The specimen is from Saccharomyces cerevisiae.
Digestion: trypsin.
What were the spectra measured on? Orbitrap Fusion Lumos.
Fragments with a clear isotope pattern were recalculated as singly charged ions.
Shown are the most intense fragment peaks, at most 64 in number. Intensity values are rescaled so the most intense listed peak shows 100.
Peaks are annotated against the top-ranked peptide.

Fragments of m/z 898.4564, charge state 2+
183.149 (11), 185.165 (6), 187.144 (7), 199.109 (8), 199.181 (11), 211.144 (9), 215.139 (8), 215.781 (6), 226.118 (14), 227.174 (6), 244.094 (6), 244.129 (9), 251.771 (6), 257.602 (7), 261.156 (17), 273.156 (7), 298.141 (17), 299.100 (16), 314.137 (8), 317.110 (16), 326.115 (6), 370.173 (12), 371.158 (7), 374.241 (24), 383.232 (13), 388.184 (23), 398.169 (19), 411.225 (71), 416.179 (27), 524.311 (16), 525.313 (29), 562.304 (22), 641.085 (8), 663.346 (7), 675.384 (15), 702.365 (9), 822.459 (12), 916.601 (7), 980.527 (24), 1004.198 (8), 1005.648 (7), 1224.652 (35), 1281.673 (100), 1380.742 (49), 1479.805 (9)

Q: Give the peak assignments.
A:
m/z 261.156: y2 +NK
m/z 374.241: y3 +I
m/z 562.304: y5 +GM
m/z 675.384: y6 +I
m/z 822.459: y7 +F
m/z 980.527: y9 +GT
m/z 1224.652: y11 +PF
m/z 1281.673: y12 +G
m/z 1380.742: y13 +V
m/z 1479.805: y14 +V
m/z 317.110: b4
m/z 416.179: b5 +V
m/z 244.129: y2-NH3
m/z 299.100: b4-H2O
m/z 398.169: b5-H2O
m/z 388.184: a5

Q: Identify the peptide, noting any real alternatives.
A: DGSGVVGPFGTFIGMINK, confident, 99%

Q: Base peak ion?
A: The peak at m/z 1281.673 is assigned to y12, which represents the last 12 residues (GPFGTFIGMINK), charge 1+.